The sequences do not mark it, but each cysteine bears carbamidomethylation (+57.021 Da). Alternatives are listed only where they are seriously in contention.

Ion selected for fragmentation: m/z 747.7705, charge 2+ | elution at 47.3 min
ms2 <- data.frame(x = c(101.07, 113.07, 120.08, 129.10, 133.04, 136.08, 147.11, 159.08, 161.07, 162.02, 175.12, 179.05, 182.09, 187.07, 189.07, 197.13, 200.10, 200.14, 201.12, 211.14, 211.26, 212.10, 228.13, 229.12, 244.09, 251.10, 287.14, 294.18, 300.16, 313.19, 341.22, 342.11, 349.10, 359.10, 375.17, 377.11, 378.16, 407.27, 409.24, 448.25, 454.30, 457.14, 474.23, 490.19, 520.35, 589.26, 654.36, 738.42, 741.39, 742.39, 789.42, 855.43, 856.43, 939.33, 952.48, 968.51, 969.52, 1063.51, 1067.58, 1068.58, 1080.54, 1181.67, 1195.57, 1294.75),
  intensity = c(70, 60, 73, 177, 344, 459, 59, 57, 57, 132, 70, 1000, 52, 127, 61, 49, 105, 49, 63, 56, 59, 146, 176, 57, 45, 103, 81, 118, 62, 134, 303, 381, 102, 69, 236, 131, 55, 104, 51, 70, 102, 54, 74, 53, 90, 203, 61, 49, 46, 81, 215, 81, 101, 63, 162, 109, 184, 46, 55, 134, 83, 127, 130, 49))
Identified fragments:
179.05,y(1)
342.11,y(2)
457.14,y(3)
189.07,b(2)
349.10,b(3)
939.33,b(8)
161.07,a(2)
359.10,int CTD-H2O
375.17,int PNY
377.11,int CTD
378.16,int YVD
474.23,int PNYV
490.19,int DPNY
589.26,int PNYVD
133.04,immonium C(cam)
136.08,immonium Y
Sequence: GMCTDPNYVDYC [firm, 99%]
Modifications: only the fixed ones; Molecular formula: C61H87N15O23S3; Calculated mass: 1493.5261 Da; Precursor error: +0.2 ppm; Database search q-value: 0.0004; Observed mass: 1493.526 Da; Peptide ends: one end was not made by the enzyme; Order taken from the database: G1-M2, T4-Y8

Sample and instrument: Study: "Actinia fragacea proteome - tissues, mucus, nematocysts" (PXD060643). The sample was taken from Actinia fragacea. Recorded for this sample: extract: SDT buffer protein extract, trypsin digest. Digestion: trypsin. Instrument used: Q Exactive HF. Fragmentation used: HCD.